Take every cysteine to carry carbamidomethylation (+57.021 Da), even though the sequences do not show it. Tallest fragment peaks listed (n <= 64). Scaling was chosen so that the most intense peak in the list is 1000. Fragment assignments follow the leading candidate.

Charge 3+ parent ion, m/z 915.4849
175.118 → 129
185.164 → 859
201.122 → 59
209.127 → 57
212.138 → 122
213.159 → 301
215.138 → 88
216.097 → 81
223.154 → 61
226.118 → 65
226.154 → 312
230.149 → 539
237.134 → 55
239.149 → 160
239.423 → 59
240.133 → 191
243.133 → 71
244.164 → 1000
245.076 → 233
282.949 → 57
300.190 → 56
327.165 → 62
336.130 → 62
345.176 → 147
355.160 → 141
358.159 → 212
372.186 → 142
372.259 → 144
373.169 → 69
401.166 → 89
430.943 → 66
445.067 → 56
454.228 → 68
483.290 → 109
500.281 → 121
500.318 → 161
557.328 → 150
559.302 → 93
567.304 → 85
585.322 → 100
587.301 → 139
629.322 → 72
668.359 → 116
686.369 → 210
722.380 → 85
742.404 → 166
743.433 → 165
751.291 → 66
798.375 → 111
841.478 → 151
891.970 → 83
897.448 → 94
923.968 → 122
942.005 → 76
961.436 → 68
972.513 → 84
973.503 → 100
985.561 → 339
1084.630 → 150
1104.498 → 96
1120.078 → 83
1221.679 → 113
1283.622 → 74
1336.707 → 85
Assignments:
- a2, 185.164
- internal SL, 201.122
- internal TK-H2O, 212.138
- b2, 213.159
- internal IT, 215.138
- y2-H2O, 226.154
- internal TK, 230.149
- internal HV, 237.134
- internal EI, 243.133
- y2, 244.164
- internal DE, 245.076
- internal IVS, 300.190
- internal TKD-H2O, 327.165
- internal TKD, 345.176
- internal KDE-H2O, 355.160
- internal DEI, 358.159
- internal KDQ, 372.186
- y3, 372.259
- internal KDE, 373.169
- y4-NH3, 483.290
- internal KDQK, 500.281
- y4, 500.318
- b5, 557.328
- b6-H2O, 668.359
- b6, 686.369
- y6, 743.433
- y15-CH4SO^2, 891.970
- y15^2, 923.968
- y16^2, 973.503
- b9, 985.561
- y9, 1084.630
- y10, 1221.679
- y11, 1336.707
Matches:
* VITKDEIVSLYM(ox)DHVLEKDQKPK	99%
Mass error: -5.0 ppm; Share of listed intensity explained: 70%; Cleavages seen: 13 of 22; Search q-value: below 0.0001; Source protein: Tetracyclin repressor-like C-terminal domain-containing protein (Fjoh_0063, A5FNW4); Species: Flavobacterium johnsoniae; Measured neutral mass: 2743.433 Da; Stretches of unproven order: V1-I2, T3-D5, L10-M12, V15-E17, K18-D19, P22-K23

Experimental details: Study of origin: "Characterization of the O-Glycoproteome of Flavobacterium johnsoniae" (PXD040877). The origin of the sample is Flavobacterium johnsoniae UW101. Sample details: strain: UW101; material: soluble fraction; extract: SDS-PAGE gel bands, trypsin digest. Digestion of the proteins employed trypsin. Instrument used: Orbitrap Fusion Lumos.